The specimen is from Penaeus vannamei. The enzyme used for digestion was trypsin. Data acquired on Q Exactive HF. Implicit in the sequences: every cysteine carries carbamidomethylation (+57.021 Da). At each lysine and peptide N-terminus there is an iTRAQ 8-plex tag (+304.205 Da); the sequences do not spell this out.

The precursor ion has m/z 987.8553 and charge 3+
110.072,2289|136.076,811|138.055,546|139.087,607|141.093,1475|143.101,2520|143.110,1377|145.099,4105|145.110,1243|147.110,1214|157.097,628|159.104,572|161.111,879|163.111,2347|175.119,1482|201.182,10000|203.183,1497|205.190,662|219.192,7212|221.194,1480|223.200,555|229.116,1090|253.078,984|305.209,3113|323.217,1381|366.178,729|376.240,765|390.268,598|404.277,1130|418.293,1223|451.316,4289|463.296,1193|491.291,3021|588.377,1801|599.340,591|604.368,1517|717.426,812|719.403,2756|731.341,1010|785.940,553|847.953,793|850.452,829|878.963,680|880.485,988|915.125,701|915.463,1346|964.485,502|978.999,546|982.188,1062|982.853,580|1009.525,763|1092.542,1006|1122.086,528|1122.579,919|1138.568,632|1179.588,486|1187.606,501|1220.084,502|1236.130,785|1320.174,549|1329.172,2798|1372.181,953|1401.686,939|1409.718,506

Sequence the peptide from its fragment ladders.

Given a precursor m/z of 987.8553 and a charge of 3+, the neutral mass equals 2960.544 Da.

From the C-terminus, the y series, with water plus one proton (19.018) as its origin:
y1 451.316: +432.298 = K(+304.21)
y2 588.377: +137.061 = H
y3 717.426: +129.049 = E
y4 880.485: +163.059 = Y
y5 1009.525: +129.040 = E
y6 1138.568: +129.043 = E
Last y -> MH+ (whole peptide): 1822.98 = residues left unassigned

Starting from a proton (1.007), the b series reads from the N-terminus:
b1 491.291: +490.284 = W with the terminal +304.21
b2 604.368: +113.077 = L/I
b3 719.403: +115.035 = D
b4 850.452: +131.049 = M
b5 964.485: +114.033 = N
b6 1092.542: +128.057 = Q

The complement of y 1138.568 lies 731.45 from b 1092.542: residues left unassigned

The steps fix WLDMNQ{731.45}EEYEHK, where a mass stands for residues that they leave open. Each L may be isoleucine.

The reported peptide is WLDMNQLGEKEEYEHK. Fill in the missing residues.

Gap 731.45 -> LGEK(+304.21) (731.448)
Whole peptide: calculated 2960.547 Da, measured 2960.544.

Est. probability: 0.99
Identified fragments: 110.07: immonium H, 136.08: immonium Y, 451.32: y1, 463.30: a1, 491.29: b1, 588.38: y2, 604.37: b2, 717.43: y3, 719.40: b3, 785.94: y7++, 850.45: b4, 878.96: y9++, 880.49: y4, 964.49: b5, 982.19: precursor-NH3+++, 1009.53: y5, 1092.54: b6, 1122.09: y13++, 1122.58: y13++ 13C, 1138.57: y6, 1179.59: y14++, 1187.61: b14++, 1236.13: y15++